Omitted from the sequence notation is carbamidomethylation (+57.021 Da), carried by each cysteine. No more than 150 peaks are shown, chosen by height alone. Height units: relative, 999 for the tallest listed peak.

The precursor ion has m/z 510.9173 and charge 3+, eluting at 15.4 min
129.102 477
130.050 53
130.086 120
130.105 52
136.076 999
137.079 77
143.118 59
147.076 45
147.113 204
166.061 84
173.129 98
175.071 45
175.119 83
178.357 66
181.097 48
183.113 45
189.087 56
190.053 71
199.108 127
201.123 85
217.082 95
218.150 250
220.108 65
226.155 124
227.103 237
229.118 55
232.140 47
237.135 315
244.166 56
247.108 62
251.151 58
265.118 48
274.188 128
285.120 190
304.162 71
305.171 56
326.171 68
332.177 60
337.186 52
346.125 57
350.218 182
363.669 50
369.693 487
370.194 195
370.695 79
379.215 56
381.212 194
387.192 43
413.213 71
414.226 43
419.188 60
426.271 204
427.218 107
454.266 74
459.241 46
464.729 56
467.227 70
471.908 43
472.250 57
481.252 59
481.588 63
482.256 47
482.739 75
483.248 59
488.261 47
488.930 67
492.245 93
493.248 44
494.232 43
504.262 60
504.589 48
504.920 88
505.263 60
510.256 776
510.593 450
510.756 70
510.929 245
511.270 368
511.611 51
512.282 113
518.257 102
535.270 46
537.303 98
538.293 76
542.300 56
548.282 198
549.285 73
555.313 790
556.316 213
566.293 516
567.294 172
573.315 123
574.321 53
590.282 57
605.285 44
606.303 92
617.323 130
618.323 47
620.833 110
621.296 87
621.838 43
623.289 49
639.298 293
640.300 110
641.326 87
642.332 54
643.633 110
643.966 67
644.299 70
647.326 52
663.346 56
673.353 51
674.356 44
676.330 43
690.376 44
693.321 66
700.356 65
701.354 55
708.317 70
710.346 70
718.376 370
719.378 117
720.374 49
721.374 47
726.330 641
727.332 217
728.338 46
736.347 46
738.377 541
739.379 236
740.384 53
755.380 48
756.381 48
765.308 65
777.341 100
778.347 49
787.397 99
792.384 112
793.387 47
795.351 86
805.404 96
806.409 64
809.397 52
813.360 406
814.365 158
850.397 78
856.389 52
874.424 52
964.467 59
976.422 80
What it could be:
1) KPTVEYSSEEYAK - 99%
Modified residues: none; Elemental formula: C68H103N15O25; Calculated mass: 1529.7250 Da; Error: +3.3 ppm; Share of listed intensity explained: 41%; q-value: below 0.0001; Source protein: Tropinone reductase homolog At5g06060 (At5g06060, Q9LHT0); Taxon: Arabidopsis thaliana
Matched peaks: 147.113 (y1), 218.150 (y2), 381.212 (y3), 639.298 (y5), 726.330 (y6), 363.669 (y6^2), 813.360 (y7), 976.422 (y8), 226.155 (b2), 426.271 (b4), 555.313 (b5), 718.376 (b6), 805.404 (b7), 129.102 (y1-18), 130.086 (y1-17), 201.123 (y2-17), 492.245 (y4-18), 708.317 (y6-18), 795.351 (y7-18), 537.303 (b5-18), 787.397 (b7-18), 874.424 (b8-18), 147.076 (int. SS-28), 175.071 (int. SS), 181.097 (int. PT-18), 189.087 (int. SE-28), 199.108 (int. PT), 217.082 (int. SE), 229.118 (int. VE), 346.125 (int. SEE), 427.218 (int. PTVE), 590.282 (int. PTVEY), 136.076 (Y immonium), 130.105 (y1-18 13C), 137.079 (Y immonium 13C), 493.248 (y4-18 13C), 556.316 (b5 13C), 640.300 (y5 13C), 719.378 (b6 13C), 727.332 (y6 13C), 728.338 (y6 13C2), 806.409 (b7 13C), 814.365 (y7 13C)

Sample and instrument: Species of origin: Arabidopsis thaliana. Experimental condition: material: whole seedlings; time: 11 days old. Digestion protease: trypsin. Instrument and fragmentation method: Orbitrap Fusion Lumos, HCD.